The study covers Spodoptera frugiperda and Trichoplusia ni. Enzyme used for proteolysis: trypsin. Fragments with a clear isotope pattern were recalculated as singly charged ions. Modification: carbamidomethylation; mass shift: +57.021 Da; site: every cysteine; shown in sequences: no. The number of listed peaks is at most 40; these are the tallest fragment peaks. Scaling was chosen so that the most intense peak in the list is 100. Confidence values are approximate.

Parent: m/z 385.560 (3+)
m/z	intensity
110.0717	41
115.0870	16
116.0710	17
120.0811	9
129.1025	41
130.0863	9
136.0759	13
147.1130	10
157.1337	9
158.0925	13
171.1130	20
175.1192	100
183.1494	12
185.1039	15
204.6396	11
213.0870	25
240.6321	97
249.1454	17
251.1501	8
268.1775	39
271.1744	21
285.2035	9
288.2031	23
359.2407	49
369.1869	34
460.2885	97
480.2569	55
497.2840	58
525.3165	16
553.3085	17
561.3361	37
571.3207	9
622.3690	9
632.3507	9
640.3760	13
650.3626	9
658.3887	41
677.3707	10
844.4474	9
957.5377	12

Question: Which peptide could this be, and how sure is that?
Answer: KRPDPTTAIR
ID confidence: 0.99

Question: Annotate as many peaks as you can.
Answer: y1-NH3 at 158.0925 | y1 at 175.1192 | internal PD at 213.0870 | b4-NH3²⁺ at 240.6321 | b4²⁺ at 249.1454 | b2-NH3 at 268.1775 | y2-NH3 at 271.1744 | b2 at 285.2035 | y2 at 288.2031 | y3 at 359.2407 | internal RPD at 369.1869 | y4 at 460.2885 | b4-NH3 at 480.2569 | b4 at 497.2840 | y5 at 561.3361 | y6-H2O at 640.3760 | y6 at 658.3887 | b6-H2O at 677.3707

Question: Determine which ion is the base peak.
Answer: The signal at m/z 175.1192 corresponds to y1, namely the last residue (R), charge 1+.

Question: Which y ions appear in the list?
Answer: y1, y2, y3, y4, y5 and y6.